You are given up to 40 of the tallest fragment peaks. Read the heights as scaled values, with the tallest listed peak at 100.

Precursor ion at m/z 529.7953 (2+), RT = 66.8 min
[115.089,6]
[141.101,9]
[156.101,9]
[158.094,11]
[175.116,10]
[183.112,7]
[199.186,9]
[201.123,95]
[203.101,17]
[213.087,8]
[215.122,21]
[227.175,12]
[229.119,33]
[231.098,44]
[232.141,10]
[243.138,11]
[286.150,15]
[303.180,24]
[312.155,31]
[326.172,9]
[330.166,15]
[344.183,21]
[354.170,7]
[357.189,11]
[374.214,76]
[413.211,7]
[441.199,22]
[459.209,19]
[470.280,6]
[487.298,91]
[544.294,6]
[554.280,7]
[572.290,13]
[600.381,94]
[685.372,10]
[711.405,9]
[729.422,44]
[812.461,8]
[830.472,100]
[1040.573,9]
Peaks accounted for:
175.12,y1
232.14,y2
303.18,y3
374.21,y4
487.30,y5
600.38,y6
729.42,y7
830.47,y8
229.12,b2
330.17,b3
459.21,b4
572.29,b5
685.37,b6
158.09,y1-NH3
286.15,y3-NH3
357.19,y4-NH3
711.41,y7-H2O
812.46,y8-H2O
312.16,b3-H2O
441.20,b4-H2O
554.28,b5-H2O
201.12,a2
544.29,a5
203.10,internal TE-CO
213.09,internal TE-H2O
227.18,internal LI
231.10,internal TE
326.17,internal ITE-H2O
344.18,internal ITE
Proposed sequence: DITELIAAGR, 0.50; or DITELLAAGR, 0.50
Mass alone cannot separate the I and L versions.
Measured neutral mass: 1057.576 Da

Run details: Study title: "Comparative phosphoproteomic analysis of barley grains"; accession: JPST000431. Cleaved with trypsin. Mass spectrometer: TripleTOF 5600.